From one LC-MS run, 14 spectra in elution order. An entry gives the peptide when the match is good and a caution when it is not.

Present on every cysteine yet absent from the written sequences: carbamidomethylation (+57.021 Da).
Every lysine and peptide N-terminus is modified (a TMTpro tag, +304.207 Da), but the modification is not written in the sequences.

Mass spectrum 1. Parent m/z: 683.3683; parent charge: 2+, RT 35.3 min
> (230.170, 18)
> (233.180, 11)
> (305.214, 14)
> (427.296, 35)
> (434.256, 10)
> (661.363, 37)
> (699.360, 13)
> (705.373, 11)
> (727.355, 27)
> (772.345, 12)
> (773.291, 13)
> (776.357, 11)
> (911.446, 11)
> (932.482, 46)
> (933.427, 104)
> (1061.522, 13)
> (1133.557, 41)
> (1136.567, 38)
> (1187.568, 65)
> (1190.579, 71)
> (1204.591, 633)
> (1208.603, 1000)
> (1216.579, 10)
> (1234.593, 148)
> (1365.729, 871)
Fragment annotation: 932.482 [y6] | 434.256 [b1] | 727.355 [b4] | 699.360 [a4] | 1365.729 [precursor] | 305.214 [cleaved tag]
Possible identities:
#1 EAAEMGK and a sodium ion in place of a proton (+21.982 Da), position not fixed by the fragments (25%)
#2 another sequence or form (75%)

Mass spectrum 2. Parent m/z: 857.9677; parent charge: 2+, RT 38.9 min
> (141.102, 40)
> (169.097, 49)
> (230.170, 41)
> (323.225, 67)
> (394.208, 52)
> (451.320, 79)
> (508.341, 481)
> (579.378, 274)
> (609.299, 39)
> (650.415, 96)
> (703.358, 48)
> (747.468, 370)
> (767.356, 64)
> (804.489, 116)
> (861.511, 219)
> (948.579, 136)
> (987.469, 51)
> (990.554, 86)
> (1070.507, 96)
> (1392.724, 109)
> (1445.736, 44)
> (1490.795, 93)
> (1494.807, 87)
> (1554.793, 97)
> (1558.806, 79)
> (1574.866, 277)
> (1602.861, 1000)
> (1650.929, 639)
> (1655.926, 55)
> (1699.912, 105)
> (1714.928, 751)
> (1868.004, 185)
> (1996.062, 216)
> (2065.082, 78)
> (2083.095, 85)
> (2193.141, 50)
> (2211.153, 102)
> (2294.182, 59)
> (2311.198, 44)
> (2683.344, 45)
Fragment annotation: 451.320 [y1] | 508.341 [y2] | 948.579 [y7] | 767.356 [b4] | 703.358 [b4-CH4SO] | 1714.928 [precursor]
Possible identities:
#1 AEM[Oxidation]N[Deamidated]GLAAQGK (40%)
#2 another sequence or form (60%)

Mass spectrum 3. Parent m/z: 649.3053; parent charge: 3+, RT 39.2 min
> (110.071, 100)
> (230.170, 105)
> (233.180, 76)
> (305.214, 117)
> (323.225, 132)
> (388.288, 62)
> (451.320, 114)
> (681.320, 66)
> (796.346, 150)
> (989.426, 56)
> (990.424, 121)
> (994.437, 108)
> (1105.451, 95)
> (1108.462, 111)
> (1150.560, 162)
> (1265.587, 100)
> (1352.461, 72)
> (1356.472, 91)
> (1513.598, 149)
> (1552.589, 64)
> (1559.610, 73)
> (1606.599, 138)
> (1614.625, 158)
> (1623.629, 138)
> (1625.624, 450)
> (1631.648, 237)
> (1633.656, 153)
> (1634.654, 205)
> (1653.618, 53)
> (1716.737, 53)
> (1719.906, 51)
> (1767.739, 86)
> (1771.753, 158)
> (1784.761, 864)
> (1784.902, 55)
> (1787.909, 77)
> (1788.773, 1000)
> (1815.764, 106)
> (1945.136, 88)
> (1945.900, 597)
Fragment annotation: no ion series assigned
Possible identities: no reliable match

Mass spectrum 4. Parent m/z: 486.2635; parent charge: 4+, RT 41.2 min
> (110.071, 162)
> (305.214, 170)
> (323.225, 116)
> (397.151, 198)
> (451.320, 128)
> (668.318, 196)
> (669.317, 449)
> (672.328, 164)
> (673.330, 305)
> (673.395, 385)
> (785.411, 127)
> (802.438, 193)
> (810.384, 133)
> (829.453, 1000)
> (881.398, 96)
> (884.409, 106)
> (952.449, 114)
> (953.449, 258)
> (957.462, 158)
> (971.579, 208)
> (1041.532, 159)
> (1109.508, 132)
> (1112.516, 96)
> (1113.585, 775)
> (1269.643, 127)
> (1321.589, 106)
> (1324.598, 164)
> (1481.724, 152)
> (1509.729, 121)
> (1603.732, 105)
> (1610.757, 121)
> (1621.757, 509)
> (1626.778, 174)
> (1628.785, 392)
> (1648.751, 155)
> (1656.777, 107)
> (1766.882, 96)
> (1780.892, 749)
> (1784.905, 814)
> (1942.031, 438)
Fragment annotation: no ion series assigned
Possible identities: unassigned

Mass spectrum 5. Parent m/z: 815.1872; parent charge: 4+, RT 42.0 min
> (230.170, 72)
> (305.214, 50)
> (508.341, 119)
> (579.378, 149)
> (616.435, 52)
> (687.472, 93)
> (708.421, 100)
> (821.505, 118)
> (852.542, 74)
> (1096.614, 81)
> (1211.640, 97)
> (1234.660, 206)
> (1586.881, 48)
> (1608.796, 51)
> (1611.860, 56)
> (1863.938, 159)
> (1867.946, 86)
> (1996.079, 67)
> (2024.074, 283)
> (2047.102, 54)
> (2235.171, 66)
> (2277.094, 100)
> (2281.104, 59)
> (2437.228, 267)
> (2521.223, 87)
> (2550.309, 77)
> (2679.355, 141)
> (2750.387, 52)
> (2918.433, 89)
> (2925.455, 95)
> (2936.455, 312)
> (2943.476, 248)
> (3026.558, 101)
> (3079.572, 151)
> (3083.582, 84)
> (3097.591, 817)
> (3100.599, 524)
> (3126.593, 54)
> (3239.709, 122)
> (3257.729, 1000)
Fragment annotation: 508.341 [y2] | 579.378 [y3] | 708.421 [y4] | 821.505 [y5] | 1234.660 [y9] | 2047.102 [y14] | 2521.223 [y18] | 852.542 [b2] | 1096.614 [b4] | 1211.640 [b5] | 2024.074 [b10] | 2235.171 [b12] | 2437.228 [b14] | 2550.309 [b15] | 2679.355 [b16] | 2750.387 [b17] | 1996.079 [a10] | 3257.729 [precursor] | 305.214 [cleaved tag]
Possible identities:
#1 KDEDDEN[Ammonia-loss]GPKPNSDLEAGK (70%)
#2 another sequence or form (30%)

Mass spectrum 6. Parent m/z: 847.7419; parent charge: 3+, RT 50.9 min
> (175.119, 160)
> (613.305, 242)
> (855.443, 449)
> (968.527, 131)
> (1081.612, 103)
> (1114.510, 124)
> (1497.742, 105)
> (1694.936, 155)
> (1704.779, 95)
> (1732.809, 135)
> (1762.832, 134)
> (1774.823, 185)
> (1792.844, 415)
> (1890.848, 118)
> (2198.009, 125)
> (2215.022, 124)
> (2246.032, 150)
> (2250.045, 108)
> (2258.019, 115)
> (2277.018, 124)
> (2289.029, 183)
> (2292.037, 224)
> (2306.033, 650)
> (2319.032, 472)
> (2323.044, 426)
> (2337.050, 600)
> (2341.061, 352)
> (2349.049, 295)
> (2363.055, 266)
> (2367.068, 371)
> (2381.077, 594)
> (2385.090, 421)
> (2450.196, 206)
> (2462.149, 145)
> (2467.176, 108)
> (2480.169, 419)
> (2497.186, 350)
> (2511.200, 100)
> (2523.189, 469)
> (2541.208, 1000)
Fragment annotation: 175.119 [y1] | 855.443 [y7] | 968.527 [y8] | 1081.612 [y9] | 613.305 [y5-NH3] | 1890.848 [y16-NH3] | 2541.208 [precursor]
Possible identities:
#1 NTNDANSCQIIIPQNQVNR with a calcium ion in place of two protons (+37.947 Da) (unlocalised) (40%)
#2 another sequence or form (60%)

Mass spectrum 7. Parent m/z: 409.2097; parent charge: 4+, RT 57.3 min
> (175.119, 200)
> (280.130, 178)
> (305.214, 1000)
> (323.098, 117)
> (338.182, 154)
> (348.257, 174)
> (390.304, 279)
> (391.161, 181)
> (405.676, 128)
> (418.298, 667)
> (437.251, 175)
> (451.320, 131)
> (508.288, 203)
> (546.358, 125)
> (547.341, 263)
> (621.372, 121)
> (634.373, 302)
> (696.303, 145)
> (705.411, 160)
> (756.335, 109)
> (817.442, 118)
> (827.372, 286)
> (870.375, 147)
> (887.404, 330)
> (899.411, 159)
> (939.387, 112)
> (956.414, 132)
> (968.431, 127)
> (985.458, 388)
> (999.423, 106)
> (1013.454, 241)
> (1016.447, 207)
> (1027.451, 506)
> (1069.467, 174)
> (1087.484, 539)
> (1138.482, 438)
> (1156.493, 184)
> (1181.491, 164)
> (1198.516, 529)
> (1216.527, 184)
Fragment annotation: 175.119 [y1] | 338.182 [y2] | 437.251 [y3] | 508.288 [y4] | 621.372 [y5] | 1016.447 [y8] | 1087.484 [y9] | 1216.527 [y10] | 418.298 [b1] | 547.341 [b2] | 899.411 [b5] | 1013.454 [b6] | 999.423 [y8-NH3] | 1069.467 [y9-H2O] | 1198.516 [y10-H2O] | 390.304 [a1] | 985.458 [a6] | 305.214 [cleaved tag]
Possible identities:
#1 LEAENNLAVYR, carrying a calcium ion in place of two protons (+37.947 Da) at an undetermined site (90%)

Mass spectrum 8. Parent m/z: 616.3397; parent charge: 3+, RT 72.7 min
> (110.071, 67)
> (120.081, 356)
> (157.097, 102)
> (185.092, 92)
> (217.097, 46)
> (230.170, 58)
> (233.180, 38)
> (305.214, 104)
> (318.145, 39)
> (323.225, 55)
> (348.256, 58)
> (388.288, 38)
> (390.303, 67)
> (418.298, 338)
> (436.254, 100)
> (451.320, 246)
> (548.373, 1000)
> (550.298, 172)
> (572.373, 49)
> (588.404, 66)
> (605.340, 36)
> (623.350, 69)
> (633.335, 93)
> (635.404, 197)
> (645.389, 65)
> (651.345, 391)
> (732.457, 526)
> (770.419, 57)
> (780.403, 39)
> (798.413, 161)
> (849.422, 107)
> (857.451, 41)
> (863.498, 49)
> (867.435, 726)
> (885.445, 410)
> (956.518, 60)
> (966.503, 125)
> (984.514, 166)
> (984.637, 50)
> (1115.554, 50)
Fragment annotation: 451.320 [y1] | 548.373 [y2] | 635.404 [y3] | 732.457 [y4] | 863.498 [y5] | 436.254 [b1] | 550.298 [b2] | 651.345 [b3] | 798.413 [b4] | 885.445 [b5] | 984.514 [b6] | 1115.554 [b7] | 633.335 [b3-H2O] | 780.403 [b4-H2O] | 867.435 [b5-H2O] | 966.503 [b6-H2O] | 623.350 [a3] | 770.419 [a4] | 857.451 [a5] | 956.518 [a6] | 157.097 [PS-CO internal] | 185.092 [PS internal] | 120.081 [immonium F] | 305.214 [cleaved tag]
Possible identities:
#1 MNTFSVMPSPK (99%)
Peptide ends: one end was not made by the enzyme

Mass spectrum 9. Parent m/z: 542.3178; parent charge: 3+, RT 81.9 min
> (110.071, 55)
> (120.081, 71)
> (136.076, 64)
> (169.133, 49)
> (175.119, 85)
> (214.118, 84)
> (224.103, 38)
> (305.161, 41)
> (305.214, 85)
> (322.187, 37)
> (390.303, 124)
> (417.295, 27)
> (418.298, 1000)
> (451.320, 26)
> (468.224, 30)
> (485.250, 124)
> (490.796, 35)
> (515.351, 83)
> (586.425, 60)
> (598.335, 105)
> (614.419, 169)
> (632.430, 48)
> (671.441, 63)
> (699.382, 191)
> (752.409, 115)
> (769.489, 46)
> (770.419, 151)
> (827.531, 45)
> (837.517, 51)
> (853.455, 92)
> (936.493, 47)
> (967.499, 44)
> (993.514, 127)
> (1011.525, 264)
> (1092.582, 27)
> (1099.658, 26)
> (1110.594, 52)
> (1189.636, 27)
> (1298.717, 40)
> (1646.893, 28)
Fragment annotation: 175.119 [y1] | 322.187 [y2] | 485.250 [y3] | 598.335 [y4] | 699.382 [y5] | 770.419 [y6] | 853.455 [y7] | 1011.525 [y9] | 1110.594 [y10] | 418.298 [b1] | 515.351 [b2] | 614.419 [b3] | 671.441 [b4] | 305.161 [y2-NH3] | 468.224 [y3-NH3] | 752.409 [y6-H2O] | 936.493 [y8-H2O] | 993.514 [y9-H2O] | 1092.582 [y10-H2O] | 1189.636 [y11-H2O] | 837.517 [b6-H2O] | 390.303 [a1] | 586.425 [a3] | 120.081 [immonium F] | 136.076 [immonium Y] | 305.214 [cleaved tag]
Possible identities:
#1 LPVGTT[Dehydrated]ATLYFR (80%)
#2 LPVGT[Dehydrated]TATLYFR (10%)
The site of the modification is ambiguous.

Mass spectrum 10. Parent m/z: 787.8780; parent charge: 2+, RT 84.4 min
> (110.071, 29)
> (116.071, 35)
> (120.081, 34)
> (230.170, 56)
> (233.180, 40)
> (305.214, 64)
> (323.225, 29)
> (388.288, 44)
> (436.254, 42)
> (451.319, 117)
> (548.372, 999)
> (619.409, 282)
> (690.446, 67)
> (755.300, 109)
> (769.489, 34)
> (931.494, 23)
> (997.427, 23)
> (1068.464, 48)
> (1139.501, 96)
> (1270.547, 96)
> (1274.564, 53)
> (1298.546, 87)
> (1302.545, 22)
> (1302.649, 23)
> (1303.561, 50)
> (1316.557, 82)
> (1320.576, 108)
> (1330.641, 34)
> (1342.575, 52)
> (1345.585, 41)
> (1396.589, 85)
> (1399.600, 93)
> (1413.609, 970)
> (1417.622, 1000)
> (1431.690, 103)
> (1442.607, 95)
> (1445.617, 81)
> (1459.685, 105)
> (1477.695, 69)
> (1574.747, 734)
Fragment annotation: 116.071 [y1] | 755.300 [y6] | 997.427 [y8] | 1068.464 [y9] | 1139.501 [y10] | 436.254 [b1] | 1459.685 [b10] | 931.494 [b6-NH3] | 1431.690 [a10] | 1574.747 [precursor] | 305.214 [cleaved tag]
Possible identities:
#1 MAALEQCLSEP with a sodium ion in place of a proton (+21.982 Da) (unlocalised) (40%)
#2 another sequence or form (60%)

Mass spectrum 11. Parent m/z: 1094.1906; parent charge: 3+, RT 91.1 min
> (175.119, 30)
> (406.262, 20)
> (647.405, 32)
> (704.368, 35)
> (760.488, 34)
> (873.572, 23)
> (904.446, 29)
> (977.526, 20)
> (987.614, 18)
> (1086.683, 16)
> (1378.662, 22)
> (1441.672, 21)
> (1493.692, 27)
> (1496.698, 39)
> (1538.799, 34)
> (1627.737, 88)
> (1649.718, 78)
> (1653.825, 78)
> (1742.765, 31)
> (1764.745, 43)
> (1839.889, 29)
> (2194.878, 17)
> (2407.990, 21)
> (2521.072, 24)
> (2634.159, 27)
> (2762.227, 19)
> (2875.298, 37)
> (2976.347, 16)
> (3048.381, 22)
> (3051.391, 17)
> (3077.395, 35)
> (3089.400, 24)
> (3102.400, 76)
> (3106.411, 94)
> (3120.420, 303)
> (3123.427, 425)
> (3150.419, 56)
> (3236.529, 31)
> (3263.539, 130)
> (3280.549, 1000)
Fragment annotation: 175.119 [y1] | 704.368 [y7] | 904.446 [y9] | 1441.672 [y13] | 1627.737 [y15] | 1742.765 [y16] | 2194.878 [y20] | 2407.990 [y22] | 2521.072 [y23] | 2634.159 [y24] | 2762.227 [y25] | 2875.298 [y26] | 406.262 [b1] | 647.405 [b3] | 760.488 [b4] | 873.572 [b5] | 987.614 [b6] | 1086.683 [b7] | 1538.799 [b11] | 1653.825 [b12] | 1839.889 [b14] | 3089.400 [b26-NH3] | 3280.549 [precursor]
Possible identities:
#1 TLQLLNVGEEDDGEYTCLAENSLGSAR with a sodium ion in place of a proton (+21.982 Da); the site is not settled (90%)

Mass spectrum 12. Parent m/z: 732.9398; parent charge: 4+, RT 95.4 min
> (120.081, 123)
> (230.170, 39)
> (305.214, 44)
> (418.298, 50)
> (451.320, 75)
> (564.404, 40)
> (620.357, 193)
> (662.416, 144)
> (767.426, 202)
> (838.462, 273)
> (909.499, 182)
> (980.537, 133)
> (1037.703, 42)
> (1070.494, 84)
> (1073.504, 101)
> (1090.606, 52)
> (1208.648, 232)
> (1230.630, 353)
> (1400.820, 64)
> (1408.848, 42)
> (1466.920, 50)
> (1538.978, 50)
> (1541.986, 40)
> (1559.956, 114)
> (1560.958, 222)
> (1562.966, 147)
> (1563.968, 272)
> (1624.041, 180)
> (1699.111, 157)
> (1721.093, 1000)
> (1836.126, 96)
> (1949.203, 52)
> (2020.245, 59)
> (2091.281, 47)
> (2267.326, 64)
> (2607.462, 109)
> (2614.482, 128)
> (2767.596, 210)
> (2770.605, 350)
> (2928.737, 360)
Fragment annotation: 451.320 [y1] | 662.416 [y3] | 1699.111 [y10] | 1836.126 [y11] | 1949.203 [y12] | 2020.245 [y13] | 2091.281 [y14] | 418.298 [b1] | 620.357 [b3] | 767.426 [b4] | 838.462 [b5] | 909.499 [b6] | 980.537 [b7] | 1230.630 [b9] | 2267.326 [b16] | 2928.737 [precursor] | 120.081 [immonium F] | 305.214 [cleaved tag]
Possible identities:
#1 LSDFAAALDPPLLIAKPNK with a sodium ion in place of a proton (+21.982 Da); the site is not settled (90%)

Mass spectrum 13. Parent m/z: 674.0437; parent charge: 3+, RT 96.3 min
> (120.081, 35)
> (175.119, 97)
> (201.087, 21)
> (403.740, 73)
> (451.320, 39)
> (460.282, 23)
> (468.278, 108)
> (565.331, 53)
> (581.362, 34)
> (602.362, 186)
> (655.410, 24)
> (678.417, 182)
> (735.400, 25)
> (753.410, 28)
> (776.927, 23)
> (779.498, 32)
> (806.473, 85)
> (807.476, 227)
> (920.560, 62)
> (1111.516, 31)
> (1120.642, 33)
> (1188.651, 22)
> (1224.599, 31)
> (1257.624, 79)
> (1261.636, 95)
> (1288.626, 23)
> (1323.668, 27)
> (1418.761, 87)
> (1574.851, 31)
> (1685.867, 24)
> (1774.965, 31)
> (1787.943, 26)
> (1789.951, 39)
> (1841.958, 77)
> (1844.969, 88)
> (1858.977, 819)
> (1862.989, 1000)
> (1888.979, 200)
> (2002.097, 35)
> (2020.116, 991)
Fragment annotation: 175.119 [y1] | 602.362 [y6] | 776.927 [y14^2+] | 468.278 [b1] | 581.362 [b2] | 779.498 [b4] | 1418.761 [b9] | 1574.851 [b11] | 1774.965 [b13] | 1111.516 [y10-NH3] | 1224.599 [y11-NH3] | 1323.668 [y12-NH3] | 2020.116 [precursor] | 120.081 [immonium F]
Possible identities:
#1 YLVVLNFQDVGLSAR, carrying a sodium ion in place of a proton (+21.982 Da) at an undetermined site (40%)
#2 another sequence or form (60%)

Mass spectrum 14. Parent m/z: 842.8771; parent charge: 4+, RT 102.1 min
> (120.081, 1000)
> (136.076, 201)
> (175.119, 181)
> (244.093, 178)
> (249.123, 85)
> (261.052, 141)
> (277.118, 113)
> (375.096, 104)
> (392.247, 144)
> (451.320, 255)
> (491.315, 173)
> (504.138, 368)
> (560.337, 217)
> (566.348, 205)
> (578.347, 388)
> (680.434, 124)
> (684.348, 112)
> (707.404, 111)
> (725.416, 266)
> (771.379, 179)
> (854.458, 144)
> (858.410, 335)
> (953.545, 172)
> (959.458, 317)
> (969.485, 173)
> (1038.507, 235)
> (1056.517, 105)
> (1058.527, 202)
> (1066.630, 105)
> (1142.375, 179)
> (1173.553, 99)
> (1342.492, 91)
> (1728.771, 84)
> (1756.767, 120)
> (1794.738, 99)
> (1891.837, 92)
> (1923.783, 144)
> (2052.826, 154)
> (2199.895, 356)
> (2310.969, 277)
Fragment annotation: 175.119 [y1] | 684.348 [y5] | 771.379 [y6] | 858.410 [y7] | 959.458 [y8] | 1058.527 [y9] | 1173.553 [y10] | 1923.783 [y15] | 2052.826 [y16] | 2199.895 [y17] | 392.247 [b1] | 491.315 [b2] | 578.347 [b3] | 725.416 [b4] | 854.458 [b5] | 969.485 [b6] | 1056.517 [b7] | 1756.767 [b12] | 2310.969 [b16] | 560.337 [b3-H2O] | 707.404 [b4-H2O] | 1038.507 [b7-H2O] | 1728.771 [a12] | 249.123 [TF internal] | 277.118 [FE internal] | 120.081 [immonium F] | 136.076 [immonium Y]
Possible identities:
#1 SVSFEDSLFEECYFEDVTSSNTFFR + a sodium ion in place of a proton (+21.982 Da) (site open) (90%)

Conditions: Biological source: Rattus norvegicus. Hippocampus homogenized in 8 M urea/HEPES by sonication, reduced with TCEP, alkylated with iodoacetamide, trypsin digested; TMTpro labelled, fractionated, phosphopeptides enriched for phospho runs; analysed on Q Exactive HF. Sample conditions: material: hippocampus; time: aged (70 weeks old at start); tmt mix: ethanol gavage and water gavage rats; fraction: 19. Enzyme: trypsin. Mass spectrometer used: Q Exactive HF.